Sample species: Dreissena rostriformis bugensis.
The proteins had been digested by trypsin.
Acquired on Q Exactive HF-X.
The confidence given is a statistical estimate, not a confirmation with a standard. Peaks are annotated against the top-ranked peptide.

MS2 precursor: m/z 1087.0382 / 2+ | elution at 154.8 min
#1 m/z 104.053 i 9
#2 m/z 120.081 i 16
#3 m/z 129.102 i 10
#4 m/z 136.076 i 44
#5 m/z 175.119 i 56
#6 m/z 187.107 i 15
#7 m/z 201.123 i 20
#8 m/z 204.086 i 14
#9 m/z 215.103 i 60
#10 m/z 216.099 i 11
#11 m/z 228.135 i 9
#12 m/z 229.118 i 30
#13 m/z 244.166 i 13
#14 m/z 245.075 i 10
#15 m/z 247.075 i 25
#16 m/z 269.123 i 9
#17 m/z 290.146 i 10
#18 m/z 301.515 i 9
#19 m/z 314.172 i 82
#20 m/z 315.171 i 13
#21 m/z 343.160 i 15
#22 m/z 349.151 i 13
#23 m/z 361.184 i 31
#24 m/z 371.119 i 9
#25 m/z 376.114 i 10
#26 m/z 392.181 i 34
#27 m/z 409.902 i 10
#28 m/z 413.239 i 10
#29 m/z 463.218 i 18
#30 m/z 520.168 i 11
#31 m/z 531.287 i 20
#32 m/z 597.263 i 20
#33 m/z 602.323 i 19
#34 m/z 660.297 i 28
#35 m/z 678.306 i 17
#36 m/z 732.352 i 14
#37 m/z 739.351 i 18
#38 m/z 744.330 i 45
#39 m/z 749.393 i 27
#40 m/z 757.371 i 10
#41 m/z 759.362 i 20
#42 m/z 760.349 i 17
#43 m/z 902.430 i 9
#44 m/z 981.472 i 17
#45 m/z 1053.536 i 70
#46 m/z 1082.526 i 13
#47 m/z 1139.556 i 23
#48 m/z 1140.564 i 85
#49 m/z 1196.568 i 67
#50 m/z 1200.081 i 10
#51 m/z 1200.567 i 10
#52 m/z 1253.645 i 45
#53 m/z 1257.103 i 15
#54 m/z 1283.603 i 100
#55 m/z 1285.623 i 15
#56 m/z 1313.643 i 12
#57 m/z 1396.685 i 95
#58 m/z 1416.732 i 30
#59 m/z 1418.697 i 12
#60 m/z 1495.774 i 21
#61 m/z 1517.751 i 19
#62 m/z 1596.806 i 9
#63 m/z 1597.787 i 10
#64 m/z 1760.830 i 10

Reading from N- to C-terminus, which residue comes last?
R = arginine.

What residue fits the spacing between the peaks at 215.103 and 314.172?
The spacing of 99.069 matches valine (V), whose residue mass is 99.068.

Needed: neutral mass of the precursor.
2172.062 Da [(m/z − 1.00728) × 2].

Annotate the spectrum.
y1 = 175.119; y2 = 290.146; y5 = 597.263; y6 = 744.330; y9 = 1053.536; y10 = 1140.564; y11 = 1253.645; y13 = 1517.751; y15 = 1760.830; b2 = 215.103; b3 = 314.172; b4 = 413.239; b7 = 757.371; b8-H2O = 902.430; b11-NH3 = 1200.567; a2 = 187.107; int. LS = 201.123; int. VDQ = 343.160; immonium F = 120.081; immonium Y = 136.076

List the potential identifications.
DVVVDQTYLSPLVFSGYDR (confident, 99%)

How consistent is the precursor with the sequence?
Expected m/z 1087.0442; deviation -5.5 ppm.

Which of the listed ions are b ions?
b2, b3, b4 and b7.

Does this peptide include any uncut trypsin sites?
There are none.

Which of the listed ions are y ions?
y1, y2, y5, y6, y9, y10, y11, y13 and y15.